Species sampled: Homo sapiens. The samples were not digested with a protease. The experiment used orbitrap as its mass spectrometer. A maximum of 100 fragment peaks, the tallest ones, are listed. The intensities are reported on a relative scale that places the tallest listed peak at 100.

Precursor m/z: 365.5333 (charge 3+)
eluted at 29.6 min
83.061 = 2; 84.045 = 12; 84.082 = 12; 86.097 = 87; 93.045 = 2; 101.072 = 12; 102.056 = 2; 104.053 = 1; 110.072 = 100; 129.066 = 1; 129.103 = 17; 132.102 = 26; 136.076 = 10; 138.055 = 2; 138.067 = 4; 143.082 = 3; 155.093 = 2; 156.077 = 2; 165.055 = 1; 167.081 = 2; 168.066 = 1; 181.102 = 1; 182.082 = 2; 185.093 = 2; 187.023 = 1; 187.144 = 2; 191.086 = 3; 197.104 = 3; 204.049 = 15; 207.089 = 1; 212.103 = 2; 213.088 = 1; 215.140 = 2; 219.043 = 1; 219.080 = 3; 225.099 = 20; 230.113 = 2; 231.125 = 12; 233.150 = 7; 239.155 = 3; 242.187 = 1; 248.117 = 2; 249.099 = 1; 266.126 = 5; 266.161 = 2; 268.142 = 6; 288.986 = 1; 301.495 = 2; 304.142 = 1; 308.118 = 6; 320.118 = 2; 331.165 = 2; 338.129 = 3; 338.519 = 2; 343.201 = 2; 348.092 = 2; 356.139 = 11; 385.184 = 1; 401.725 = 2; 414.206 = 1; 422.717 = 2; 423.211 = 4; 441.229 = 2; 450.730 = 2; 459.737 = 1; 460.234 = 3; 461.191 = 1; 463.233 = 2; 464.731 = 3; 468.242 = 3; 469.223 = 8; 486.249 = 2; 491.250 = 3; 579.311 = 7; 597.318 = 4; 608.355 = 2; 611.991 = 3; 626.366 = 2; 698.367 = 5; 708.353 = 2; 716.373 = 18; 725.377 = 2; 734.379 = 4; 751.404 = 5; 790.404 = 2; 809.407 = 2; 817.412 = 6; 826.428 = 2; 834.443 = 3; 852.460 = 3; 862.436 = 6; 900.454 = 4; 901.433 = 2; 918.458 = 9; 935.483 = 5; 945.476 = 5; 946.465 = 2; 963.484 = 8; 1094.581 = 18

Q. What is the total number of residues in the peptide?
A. 9 residues in total.

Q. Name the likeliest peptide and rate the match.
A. HSMLKHQTL
Est. probability: 99%

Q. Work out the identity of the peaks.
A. 84.045 (imm. Q-NH3), 84.082 (imm. K-NH3), 86.097 (imm. L/I), 101.072 (imm. Q), 104.053 (imm. M), 110.072 (imm. H), 132.102 (y1), 191.086 (internal SM-CO), 197.104 (a2), 207.089 (b2-H2O), 212.103 (internal QT-H2O), 215.140 (y2-H2O), 219.080 (internal SM), 225.099 (b2), 230.113 (internal QT), 233.150 (y2), 242.187 (internal LK), 266.126 (internal HQ), 266.161 (internal KH), 338.129 (b3-H2O), 343.201 (y3-H2O), 356.139 (b3), 422.717 (b7-H2O++), 423.211 (b7-NH3++), 441.229 (a4), 469.223 (b4), 579.311 (b5-H2O), 597.318 (b5), 608.355 (y5-H2O), 626.366 (y5), 716.373 (b6-H2O), 734.379 (b6), 834.443 (a7), 862.436 (b7), 935.483 (a8), 945.476 (b8-H2O), 946.465 (b8-NH3), 963.484 (b8), 1094.581 (prec)

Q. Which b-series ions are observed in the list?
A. b2, b3, b4, b5, b6, b7 and b8.

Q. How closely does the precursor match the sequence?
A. By calculation the m/z is 365.5307, which means an error of +7.1 ppm.

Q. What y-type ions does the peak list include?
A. y1, y2 and y5.

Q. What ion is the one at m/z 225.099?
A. The signal at m/z 225.099 is annotated b2: the first 2 residues (HS), charge 1+.